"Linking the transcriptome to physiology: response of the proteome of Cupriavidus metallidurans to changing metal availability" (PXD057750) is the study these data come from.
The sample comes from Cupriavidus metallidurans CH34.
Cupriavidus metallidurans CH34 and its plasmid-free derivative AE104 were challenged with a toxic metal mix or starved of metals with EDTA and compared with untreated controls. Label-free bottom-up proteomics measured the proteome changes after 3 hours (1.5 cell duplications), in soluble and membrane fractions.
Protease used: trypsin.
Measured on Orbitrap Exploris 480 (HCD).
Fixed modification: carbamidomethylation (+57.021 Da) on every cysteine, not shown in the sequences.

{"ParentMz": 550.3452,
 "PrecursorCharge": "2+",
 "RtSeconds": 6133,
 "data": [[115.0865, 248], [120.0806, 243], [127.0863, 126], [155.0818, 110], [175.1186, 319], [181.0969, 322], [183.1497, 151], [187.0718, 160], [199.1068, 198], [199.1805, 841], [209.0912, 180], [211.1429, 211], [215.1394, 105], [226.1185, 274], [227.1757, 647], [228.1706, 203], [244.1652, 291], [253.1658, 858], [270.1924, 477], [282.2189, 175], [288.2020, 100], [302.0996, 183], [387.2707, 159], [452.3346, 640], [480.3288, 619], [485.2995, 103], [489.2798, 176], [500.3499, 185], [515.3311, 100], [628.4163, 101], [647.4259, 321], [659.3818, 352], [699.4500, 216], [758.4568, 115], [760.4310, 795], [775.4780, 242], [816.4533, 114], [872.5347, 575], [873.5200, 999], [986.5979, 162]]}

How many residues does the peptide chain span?
10 residues in total.

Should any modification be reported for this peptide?
No, none.

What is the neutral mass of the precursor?
Take the m/z, subtract 1.00728, multiply what remains by 2, and you get 1098.676 Da.

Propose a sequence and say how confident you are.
{"ILITGLLSNR": "99%"}

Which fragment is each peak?
y8: 873.52
a2: 199.18
y7: 760.43
b2: 227.18
y6: 659.38
y1: 175.12
y4: 489.28
y9: 986.60

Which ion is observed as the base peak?
The ion at m/z 873.5200 is y8, corresponding to the last 8 residues (ITGLLSNR), charge 1+.

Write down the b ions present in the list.
b2.

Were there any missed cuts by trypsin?
The peptide contains none.